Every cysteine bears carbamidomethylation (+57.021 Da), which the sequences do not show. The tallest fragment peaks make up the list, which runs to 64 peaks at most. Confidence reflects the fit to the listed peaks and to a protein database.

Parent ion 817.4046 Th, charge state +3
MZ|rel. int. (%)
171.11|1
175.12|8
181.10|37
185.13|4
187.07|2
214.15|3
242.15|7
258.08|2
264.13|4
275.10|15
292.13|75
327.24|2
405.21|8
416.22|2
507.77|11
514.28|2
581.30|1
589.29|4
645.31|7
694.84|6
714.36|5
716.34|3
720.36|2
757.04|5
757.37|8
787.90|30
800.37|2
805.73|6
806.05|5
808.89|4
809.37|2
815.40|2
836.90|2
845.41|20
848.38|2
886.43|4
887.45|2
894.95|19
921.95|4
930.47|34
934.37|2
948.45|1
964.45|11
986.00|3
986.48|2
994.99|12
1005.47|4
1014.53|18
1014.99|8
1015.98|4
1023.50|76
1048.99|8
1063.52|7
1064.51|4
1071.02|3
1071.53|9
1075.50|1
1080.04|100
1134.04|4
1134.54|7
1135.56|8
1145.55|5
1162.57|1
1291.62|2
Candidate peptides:
#1 YQLGEAVDFANIDKAPEERER	confident
Mass error: +1.9 ppm | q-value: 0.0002
Fragment matches:
- internal LG, 171.11
- y1, 175.12
- internal GE, 187.07
- a2, 264.13
- b2-NH3, 275.10
- b2, 292.13
- b3, 405.21
- y8²⁺, 507.77
- y12²⁺, 714.36
- y19³⁺, 720.36
- y13²⁺, 787.90
- y6, 815.40
- y14-NH3²⁺, 836.90
- y14²⁺, 845.41
- y7, 886.43
- y15²⁺, 894.95
- y16-NH3²⁺, 921.95
- y16²⁺, 930.47
- y17-NH3²⁺, 986.48
- y17²⁺, 994.99
- b9-H2O, 1005.47
- y8, 1014.53
- y18-NH3²⁺, 1014.99
- y19-H2O²⁺, 1071.02
- y19-NH3²⁺, 1071.53
- y19²⁺, 1080.04
- y20-NH3²⁺, 1135.56
Probable co-eluting peptide: ALGISPFHEHAEVVFTANDSGPR (3+), giving b2 185.13, b3 242.15, y4 416.22, y9 964.45, y10 1063.52, y12 1291.62

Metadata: Digested with trypsin.